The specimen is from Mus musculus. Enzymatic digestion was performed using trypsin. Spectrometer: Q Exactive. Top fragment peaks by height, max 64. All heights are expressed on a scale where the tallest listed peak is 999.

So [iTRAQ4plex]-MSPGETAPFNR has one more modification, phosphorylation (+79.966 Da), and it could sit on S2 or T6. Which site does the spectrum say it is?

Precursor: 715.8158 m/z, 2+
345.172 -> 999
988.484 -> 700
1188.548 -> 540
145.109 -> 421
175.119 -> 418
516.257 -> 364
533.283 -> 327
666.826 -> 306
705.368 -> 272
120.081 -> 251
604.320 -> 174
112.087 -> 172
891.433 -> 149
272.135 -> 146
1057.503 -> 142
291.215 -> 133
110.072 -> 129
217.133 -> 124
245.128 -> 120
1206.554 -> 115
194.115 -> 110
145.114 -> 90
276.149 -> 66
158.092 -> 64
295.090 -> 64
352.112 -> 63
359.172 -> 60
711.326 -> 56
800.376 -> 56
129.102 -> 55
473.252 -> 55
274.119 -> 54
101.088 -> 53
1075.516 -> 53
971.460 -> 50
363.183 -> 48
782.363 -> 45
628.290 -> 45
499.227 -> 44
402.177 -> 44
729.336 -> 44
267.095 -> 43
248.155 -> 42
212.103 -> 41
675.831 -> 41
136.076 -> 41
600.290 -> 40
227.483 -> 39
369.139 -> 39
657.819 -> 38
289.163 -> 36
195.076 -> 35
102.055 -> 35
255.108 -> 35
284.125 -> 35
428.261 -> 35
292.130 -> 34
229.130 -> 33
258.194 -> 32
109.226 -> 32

The modification resides on S2; written in full, [iTRAQ4plex]-MS[Phospho]PGETAPFNR. Supporting ion data: y6 at 705.368, y8 at 891.433 and y9 at 988.484. Fit: S2, not T6.

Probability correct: 99%
Assignments:
* 102.055 = Imm-E
* 112.087 = Imm-R-NH3
* 120.081 = Imm-F
* 145.109 = tag ion
* 158.092 = y1-NH3
* 175.119 = y1
* 217.133 = internal PF-CO
* 245.128 = internal PF
* 248.155 = a1
* 272.135 = y2-NH3
* 276.149 = b1
* 284.125 = internal PGE
* 289.163 = y2
* 345.172 = b2-H3PO4
* 359.172 = internal PFN
* 516.257 = y4-NH3
* 533.283 = y4
* 604.320 = y5
* 628.290 = b5-H3PO4
* 666.826 = prec-H3PO4++
* 705.368 = y6
* 729.336 = b6-H3PO4
* 800.376 = b7-H3PO4
* 891.433 = y8
* 971.460 = y9-NH3
* 988.484 = y9
* 1057.503 = y10-H3PO4